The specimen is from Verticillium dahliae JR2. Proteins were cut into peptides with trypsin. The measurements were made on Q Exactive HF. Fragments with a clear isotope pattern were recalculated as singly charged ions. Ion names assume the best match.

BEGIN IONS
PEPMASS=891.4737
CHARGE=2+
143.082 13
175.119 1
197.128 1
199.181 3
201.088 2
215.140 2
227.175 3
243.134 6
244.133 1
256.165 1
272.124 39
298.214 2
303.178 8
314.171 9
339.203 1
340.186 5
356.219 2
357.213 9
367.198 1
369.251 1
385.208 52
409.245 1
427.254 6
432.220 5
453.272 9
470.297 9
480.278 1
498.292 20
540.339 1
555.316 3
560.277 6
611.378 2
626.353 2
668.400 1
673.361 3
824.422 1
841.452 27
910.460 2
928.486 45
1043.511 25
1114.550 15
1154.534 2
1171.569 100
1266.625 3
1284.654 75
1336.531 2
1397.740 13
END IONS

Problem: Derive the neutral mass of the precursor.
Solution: 1780.933 Da, where the mass equals 2 times (m/z − 1.00728).

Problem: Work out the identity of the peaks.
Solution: 175.119 y1, 303.178 y2, 432.220 y3, 560.277 y4, 673.361 y5, 841.452 y7, 928.486 y8, 1043.511 y9, 1114.550 y10, 1171.569 y11, 1284.654 y12, 1397.740 y13, 143.082 b2, 272.124 b3, 385.208 b4, 498.292 b5, 611.378 b6, 668.400 b7, 824.422 y7-NH3, 1154.534 y11-NH3, 367.198 b4-H2O, 480.278 b5-H2O, 244.133 a3, 357.213 a4, 470.297 a5, 199.181 LI-CO internal, 201.088 AE internal, 215.140 EL-CO internal, 227.175 LI internal, 243.134 EL internal, 314.171 AEL internal, 356.219 ELI internal, 427.254 AELI internal

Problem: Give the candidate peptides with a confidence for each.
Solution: AAELILGADSPALQEQR
Confidence: 0.99

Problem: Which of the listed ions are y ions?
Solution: y1, y2, y3, y4, y5, y7, y8, y9, y10, y11, y12 and y13.

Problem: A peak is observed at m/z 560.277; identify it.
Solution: m/z 560.277 represents y4, namely the last 4 residues (QEQR), charge 1+.

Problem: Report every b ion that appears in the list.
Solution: b2, b3, b4, b5, b6 and b7.